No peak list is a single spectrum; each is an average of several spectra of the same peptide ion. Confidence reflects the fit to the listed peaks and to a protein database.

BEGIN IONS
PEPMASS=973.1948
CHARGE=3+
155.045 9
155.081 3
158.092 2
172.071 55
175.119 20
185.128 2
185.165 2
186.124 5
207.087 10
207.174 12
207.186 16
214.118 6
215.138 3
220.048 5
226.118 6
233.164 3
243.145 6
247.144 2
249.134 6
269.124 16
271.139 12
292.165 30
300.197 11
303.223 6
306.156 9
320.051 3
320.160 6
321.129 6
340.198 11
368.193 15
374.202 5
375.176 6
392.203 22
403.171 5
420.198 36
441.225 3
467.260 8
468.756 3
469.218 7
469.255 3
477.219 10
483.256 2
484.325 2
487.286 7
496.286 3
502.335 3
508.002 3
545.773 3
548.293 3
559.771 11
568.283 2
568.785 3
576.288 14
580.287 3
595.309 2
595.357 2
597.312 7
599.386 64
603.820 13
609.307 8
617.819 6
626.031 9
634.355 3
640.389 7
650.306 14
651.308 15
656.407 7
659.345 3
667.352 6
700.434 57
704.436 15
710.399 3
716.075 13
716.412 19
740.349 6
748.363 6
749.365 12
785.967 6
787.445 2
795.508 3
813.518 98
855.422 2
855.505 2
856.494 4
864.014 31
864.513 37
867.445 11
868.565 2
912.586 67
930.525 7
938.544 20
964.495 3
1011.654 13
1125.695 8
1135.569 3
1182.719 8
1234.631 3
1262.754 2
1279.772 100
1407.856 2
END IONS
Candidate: LTIAAS(ph)FGNVHGVYKPGNVVLTPTILR 65%; else LT(ph)IAASFGNVHGVYKPGNVVLTPTILR 35%
Fragment assignments under the best match:
155.081 internal-PG
158.092 y1-NH3
172.071 internal-GN
175.119 y1
185.128 internal-IA
186.124 internal-NV-CO
214.118 internal-NV
215.138 b2
269.124 internal-PGN
271.139 internal-GNV
292.165 internal-YK
300.197 y5++
320.160 internal-GVY
368.193 internal-PGNV
467.260 internal-PGNVV
484.325 y4-H2O
502.335 y4
599.386 y5
640.389 y12++
700.434 y6
704.436 y13++
785.967 y14++
795.508 y7-H2O
813.518 y7
855.505 y16-NH3++
864.014 y16++
864.513 y16++ iso1
912.586 y8
1011.654 y9
1125.695 y10
1182.719 y11
1262.754 y12-NH3
1279.772 y12
1407.856 y13

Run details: Organism(s): Escherichia coli. MS2 fragmentation method: HCD.